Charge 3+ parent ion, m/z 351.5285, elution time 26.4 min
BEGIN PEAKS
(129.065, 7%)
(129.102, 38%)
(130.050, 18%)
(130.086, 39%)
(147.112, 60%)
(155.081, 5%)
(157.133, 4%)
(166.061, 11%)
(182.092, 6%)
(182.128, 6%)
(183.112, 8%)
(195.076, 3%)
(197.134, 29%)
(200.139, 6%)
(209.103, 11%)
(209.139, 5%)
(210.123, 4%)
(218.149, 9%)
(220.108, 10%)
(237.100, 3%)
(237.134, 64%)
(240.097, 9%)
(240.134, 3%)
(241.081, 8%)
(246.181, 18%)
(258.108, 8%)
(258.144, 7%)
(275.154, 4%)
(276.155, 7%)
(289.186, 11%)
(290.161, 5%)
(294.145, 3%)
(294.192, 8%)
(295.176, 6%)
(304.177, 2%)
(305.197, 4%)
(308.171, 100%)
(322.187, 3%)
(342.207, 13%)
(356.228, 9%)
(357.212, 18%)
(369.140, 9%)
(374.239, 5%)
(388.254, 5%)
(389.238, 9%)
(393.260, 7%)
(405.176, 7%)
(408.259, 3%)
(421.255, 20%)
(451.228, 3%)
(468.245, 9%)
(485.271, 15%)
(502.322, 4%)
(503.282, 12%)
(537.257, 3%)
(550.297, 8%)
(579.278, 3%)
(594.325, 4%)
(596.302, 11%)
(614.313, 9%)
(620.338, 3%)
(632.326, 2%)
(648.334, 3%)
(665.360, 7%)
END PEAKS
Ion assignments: 147.112 = y1 +K, 246.181 = y2 +V, 374.239 = y3 +Q, 503.282 = y4 +E, 632.326 = y5 +E, 237.134 = b2 +VH, 308.171 = b3 +A, 421.255 = b4 +L, 550.297 = b5 +E, 129.102 = y1-H2O, 130.086 = y1-NH3, 356.228 = y3-H2O, 357.212 = y3-NH3, 485.271 = y4-H2O, 614.313 = y5-H2O, 290.161 = b3-H2O, 209.139 = a2, 393.260 = a4, 209.103 = internal HA, 240.097 = internal EQ-H2O, 258.108 = internal EQ, 322.187 = internal HAL, 451.228 = internal HALE
Ranking:
  VHALEEQVK: 99%
Modifications: none
Calculated mass: 1051.5662 Da
Precursor error: -2.4 ppm

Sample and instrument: The sample is from Marchantia polymorpha. The enzyme used for digestion was trypsin. Instrument used: Orbitrap Exploris 480. Fragmentation used: HCD.